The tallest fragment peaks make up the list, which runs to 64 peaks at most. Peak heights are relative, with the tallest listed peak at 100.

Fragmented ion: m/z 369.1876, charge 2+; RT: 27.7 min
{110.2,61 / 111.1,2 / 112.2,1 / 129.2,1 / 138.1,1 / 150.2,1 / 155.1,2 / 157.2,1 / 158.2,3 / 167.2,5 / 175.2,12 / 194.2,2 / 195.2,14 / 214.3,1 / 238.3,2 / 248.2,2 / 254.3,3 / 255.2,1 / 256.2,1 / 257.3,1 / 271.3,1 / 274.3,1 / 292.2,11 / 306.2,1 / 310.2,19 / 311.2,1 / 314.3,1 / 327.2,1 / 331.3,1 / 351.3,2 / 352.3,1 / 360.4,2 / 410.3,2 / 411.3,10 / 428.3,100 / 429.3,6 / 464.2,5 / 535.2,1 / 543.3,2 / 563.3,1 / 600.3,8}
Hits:
* HGDPGVR (99%)
Modified residues: none; Elemental formula: C30H48N12O10; Theoretical neutral mass: 736.3616 Da; Error: -1.3 ppm; Matched intensity: 65%; Backbone bonds with an ion: 5 of 6; Neutral mass: 736.361 Da
Peaks accounted for:
mz,ion
428.3,y4
310.2,b3
195.2,b2
175.2,y1
292.2,b3-H2O
411.3,y4-NH3
600.3,y6
429.3,y4 iso1
464.2,b5
167.2,a2
158.2,y1-NH3

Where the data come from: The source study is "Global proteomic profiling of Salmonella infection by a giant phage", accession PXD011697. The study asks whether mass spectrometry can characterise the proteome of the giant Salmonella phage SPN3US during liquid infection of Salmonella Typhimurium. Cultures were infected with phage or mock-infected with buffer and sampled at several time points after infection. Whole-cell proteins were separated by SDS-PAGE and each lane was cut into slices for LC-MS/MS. Sample conditions: organism: Salmonella enterica serovar Typhimurium; material: cells; medium: M9CA medium with glucose. Digestion enzyme: trypsin. Source instrument: Orbitrap Fusion Lumos. Fragment tolerance: 0.5 m/z.